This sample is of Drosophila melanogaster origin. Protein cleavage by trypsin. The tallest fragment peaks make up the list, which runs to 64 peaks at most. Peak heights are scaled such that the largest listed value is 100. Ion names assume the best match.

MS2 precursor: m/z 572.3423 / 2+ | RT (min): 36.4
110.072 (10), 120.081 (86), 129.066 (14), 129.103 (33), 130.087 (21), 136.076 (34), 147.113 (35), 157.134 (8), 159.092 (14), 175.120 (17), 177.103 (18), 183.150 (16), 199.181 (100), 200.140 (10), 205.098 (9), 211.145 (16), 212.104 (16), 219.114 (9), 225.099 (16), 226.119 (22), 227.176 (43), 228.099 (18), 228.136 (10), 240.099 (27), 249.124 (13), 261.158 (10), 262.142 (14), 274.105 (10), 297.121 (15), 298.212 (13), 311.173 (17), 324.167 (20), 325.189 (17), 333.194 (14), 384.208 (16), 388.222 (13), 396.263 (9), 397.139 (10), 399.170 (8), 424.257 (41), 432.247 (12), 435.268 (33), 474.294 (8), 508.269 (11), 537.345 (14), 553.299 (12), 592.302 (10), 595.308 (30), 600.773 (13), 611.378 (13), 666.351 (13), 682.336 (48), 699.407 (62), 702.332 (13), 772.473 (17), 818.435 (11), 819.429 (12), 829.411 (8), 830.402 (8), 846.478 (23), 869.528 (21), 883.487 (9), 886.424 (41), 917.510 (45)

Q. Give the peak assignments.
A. imm. F (120.081), y1-H2O+ (129.103), y1-NH3+ (130.087), y1+ (147.113), a2+ (199.181), b2+ (227.176), b3+ (298.212), internal PQV (325.189), internal PQVV (424.257), y4+ (474.294), internal PQVVE (553.299), y6+ (699.407), y7+ (846.478), y8+ (917.510)

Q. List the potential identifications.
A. LIAFPQVVEK (99%)

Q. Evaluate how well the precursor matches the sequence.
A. The theoretical m/z is 572.3422, which gives an error of +0.1 ppm.

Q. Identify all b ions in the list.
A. b2 and b3.